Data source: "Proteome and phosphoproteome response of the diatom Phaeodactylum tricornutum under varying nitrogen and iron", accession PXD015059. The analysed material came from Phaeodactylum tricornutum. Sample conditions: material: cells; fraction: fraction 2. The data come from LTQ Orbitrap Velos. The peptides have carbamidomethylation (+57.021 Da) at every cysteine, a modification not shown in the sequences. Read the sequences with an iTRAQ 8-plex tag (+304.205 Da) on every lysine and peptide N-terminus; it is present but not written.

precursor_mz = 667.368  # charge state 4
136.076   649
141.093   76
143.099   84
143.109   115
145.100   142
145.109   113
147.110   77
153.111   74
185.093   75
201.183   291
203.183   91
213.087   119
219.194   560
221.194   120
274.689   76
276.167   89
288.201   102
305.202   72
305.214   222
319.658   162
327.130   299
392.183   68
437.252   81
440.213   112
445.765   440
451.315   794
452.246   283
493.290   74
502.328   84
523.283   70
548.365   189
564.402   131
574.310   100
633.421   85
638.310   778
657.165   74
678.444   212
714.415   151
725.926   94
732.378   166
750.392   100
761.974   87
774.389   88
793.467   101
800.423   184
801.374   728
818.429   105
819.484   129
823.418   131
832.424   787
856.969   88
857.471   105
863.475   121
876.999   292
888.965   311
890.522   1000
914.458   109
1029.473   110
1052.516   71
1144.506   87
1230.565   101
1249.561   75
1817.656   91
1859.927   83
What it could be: {"M(ox)ADYLDDSKIPDNLK": "very strong, 99%"}
Elemental formula: C96[13C]21H192N27[15N]3O37S; Intensity explained: 66%; Measured neutral mass: 2665.443 Da; Order taken from the database: S8-K9
Ion assignments: y5 at 890.522 | y1 at 451.315 | b9^2+ at 832.424 | b3 at 638.310 | b4 at 801.374 | imm(Y) at 136.076 | y5^2+ at 445.765 | b10^2+ at 888.965 | int PDN at 327.130 | y10^2+ at 876.999 | b1 at 452.246 | cleaved tag at 305.214 | y3 at 678.444 | b9-H2O^2+ at 823.418 | y2 at 564.402 | y9^2+ at 819.484 | int PD at 213.087 | int IPDN at 440.213 | b5 at 914.458 | y4 at 793.467 | b3-CH4SO at 574.310 | int DDSK at 750.392 | b7 at 1144.506 | y8^2+ at 761.974 | int SKI at 633.421 | y5-NH3^2+ at 437.252 | int PD-CO at 185.093 | b2 at 523.283 | int DYL at 392.183